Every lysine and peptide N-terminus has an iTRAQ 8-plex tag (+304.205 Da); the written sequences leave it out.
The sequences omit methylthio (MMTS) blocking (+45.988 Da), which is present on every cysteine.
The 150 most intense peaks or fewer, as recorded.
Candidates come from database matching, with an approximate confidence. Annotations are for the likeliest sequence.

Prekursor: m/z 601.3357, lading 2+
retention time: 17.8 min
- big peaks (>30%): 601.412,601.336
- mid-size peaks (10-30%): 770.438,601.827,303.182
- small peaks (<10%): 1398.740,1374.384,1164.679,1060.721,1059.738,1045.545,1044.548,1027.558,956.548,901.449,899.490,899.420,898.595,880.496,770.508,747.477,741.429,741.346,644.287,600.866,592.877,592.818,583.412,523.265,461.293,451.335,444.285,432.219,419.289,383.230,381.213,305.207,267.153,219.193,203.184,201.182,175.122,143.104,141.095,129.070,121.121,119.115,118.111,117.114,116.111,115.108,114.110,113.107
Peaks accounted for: 175.122 (y1), 303.182 (y2), 432.219 (y3), 644.287 (y5), 741.346 (y6), 770.438 (b4), 899.490 (b5), 1027.558 (b6), 592.818 (parent-NH3^2), 601.336 (parent^2), 113.107 (tag reporter), 114.110 (tag reporter), 115.108 (tag reporter), 116.111 (tag reporter), 117.114 (tag reporter), 118.111 (tag reporter), 119.115 (tag reporter), 121.121 (tag reporter)
Peptide: RPPDEQR
Probability correct: 90%
Runners-up: none in contention
PTMs: only the fixed ones
Elemental formula: C43[13C]7H84N17[15N]O16
Theoretical neutral mass: 1200.6518 Da
Error: +4.2 ppm
Cleavages seen: 5 of 6
Source protein: Elongin-B (ELOB, Q15370)
Position in protein: 37-43
Measured neutral mass: 1200.657 Da

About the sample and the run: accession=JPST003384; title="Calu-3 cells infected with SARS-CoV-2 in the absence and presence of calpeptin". The material is from Homo sapiens. Conditions of this sample: strain: Calu-3; material: cells. Proteins were cut into peptides with trypsin. The peptides were measured on TripleTOF 5600.